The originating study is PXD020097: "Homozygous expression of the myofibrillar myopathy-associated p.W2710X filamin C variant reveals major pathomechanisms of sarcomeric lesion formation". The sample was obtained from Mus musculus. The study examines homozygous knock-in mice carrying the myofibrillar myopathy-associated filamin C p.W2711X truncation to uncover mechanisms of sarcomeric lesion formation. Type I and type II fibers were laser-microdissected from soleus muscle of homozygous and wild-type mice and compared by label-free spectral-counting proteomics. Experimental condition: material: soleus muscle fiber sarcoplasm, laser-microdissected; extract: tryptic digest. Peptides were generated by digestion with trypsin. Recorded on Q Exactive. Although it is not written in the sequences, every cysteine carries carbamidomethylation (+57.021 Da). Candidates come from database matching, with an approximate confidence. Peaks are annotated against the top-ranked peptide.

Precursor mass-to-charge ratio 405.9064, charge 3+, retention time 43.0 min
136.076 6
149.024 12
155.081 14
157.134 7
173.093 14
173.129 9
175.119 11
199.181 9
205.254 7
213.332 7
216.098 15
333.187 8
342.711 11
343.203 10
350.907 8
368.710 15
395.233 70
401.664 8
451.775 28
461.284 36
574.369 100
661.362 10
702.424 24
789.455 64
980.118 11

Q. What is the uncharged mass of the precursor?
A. 1214.697 Da, i.e. (m/z − 1.00728) × 3.

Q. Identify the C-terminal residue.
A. The residue is lysine (K).

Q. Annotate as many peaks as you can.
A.
ion	m/z
y4	461.284
y5	574.369
y6	702.424
y7	789.455
y7++	395.233
y8++	451.775
y6-H2O++	342.711
a2	173.093
internal SQ	216.098

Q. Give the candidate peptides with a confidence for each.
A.
  EALISQLTRGK - firm

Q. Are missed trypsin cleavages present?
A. 1; cleavage was missed after R9.

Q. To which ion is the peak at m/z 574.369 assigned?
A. m/z 574.369 is y5: the last 5 residues (LTRGK), charge 1+.